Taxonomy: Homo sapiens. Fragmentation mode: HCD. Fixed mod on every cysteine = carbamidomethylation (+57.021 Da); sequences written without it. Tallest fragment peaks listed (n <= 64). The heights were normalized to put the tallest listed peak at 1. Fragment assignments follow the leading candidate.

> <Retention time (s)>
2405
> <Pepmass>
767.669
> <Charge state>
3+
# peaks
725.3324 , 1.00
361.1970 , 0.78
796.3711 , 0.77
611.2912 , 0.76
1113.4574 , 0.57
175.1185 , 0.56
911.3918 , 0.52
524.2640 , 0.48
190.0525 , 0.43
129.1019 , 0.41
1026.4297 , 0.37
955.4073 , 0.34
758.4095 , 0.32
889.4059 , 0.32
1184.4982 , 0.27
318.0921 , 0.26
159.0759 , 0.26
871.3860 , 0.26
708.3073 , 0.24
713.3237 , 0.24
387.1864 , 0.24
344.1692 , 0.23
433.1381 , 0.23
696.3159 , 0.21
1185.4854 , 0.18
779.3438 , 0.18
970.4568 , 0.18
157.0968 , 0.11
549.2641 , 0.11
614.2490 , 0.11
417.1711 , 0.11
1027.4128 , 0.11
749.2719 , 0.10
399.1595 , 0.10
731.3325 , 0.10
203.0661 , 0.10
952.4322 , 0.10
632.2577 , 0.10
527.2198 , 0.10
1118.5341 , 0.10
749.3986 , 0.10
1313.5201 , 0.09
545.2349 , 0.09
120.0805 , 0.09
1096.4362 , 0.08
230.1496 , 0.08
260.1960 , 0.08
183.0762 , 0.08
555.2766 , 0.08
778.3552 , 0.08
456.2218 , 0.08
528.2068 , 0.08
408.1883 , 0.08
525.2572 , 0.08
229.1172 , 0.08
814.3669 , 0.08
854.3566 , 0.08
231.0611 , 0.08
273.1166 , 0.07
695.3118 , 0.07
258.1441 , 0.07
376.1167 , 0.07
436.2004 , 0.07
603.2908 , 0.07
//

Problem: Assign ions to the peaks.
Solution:
- y5+, 725.3324
- y2+, 361.1970
- y6+, 796.3711
- y4+, 611.2912
- y9+, 1113.4574
- y1+, 175.1185
- y7+, 911.3918
- y3+, 524.2640
- internal GV-CO, 129.1019
- y8+, 1026.4297
- b10+, 889.4059
- y10+, 1184.4982
- internal SDD, 318.0921
- internal TG, 159.0759
- b10-H2O+, 871.3860
- y5-NH3+, 708.3073
- b8-H2O+, 713.3237
- internal TGVE, 387.1864
- y2-NH3+, 344.1692
- y6-NH3+, 779.3438
- b11-H2O+, 970.4568
- internal GV, 157.0968
- b7-H2O+, 614.2490
- b5+, 417.1711
- b5-H2O+, 399.1595
- b8+, 731.3325
- internal SD, 203.0661
- b7+, 632.2577
- b6-H2O+, 527.2198
- y11+, 1313.5201
- b6+, 545.2349
- y9-NH3+, 1096.4362
- y6-H2O+, 778.3552
- b6-NH3+, 528.2068
- internal VE, 229.1172
- b9-H2O+, 814.3669
- internal DD, 231.0611
- internal SGQ, 273.1166
- internal VTG, 258.1441

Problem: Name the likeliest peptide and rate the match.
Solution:
  SGSGQQSVTGVEASDDANSYWR, confident, 99%

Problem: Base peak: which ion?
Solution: For m/z 725.3324, the assignment is y5+: the last 5 residues (NSYWR), charge 1+.

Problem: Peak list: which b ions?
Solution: b5, b6, b7, b8 and b10.

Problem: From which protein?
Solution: Stromal cell-derived factor 2-like protein 1 (SDF2L1, Q9HCN8), residues 62 to 83.

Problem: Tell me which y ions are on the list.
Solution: y1, y2, y3, y4, y5, y6, y7, y8, y9, y10 and y11.